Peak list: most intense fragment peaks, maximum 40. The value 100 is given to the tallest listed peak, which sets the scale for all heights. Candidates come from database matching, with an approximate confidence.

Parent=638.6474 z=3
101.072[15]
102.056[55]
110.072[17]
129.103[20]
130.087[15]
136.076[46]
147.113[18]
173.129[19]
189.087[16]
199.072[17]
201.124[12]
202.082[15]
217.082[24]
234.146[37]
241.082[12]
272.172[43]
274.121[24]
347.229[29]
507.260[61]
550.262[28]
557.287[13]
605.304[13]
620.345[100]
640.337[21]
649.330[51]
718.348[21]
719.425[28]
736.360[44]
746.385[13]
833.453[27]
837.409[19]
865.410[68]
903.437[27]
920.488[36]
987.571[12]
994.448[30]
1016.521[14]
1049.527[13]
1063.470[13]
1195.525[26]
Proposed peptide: YRETVSEESNVLC[Carbamidomethyl]LSK - 0.99
Chemical formula: C80H132N22O30S | Calculated mass: 1912.9200 Da | Mass error: +0.2 ppm | Explained intensity: 80% | Protein: Elongation factor 2 (EEF2, P13639) | Position in protein: 579-594 | Residues the ladder does not order: Y1-T4
Fragment matches:
  620.345 y5
  865.410 b7
  507.260 y4
  102.056 E immonium
  649.330 b5
  136.076 Y immonium
  736.360 b6
  234.146 y2
  920.488 y8
  994.448 b8
  347.229 y3
  550.262 b4
  833.453 y7
  1195.525 b10
  217.082 SE internal
  274.121 LC[Carbamidomethyl] internal
  718.348 b6-H2O
  129.103 y1-H2O
  173.129 TV-CO internal
  837.409 a7
  147.113 y1
  199.072 SE-H2O internal
  189.087 SE-CO internal
  130.087 y1-NH3
  202.082 SN internal
  1049.527 y9
  1063.470 b9-H2O
  201.124 TV internal

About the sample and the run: In terms of species, the sample is from Homo sapiens. Fragmentation = HCD.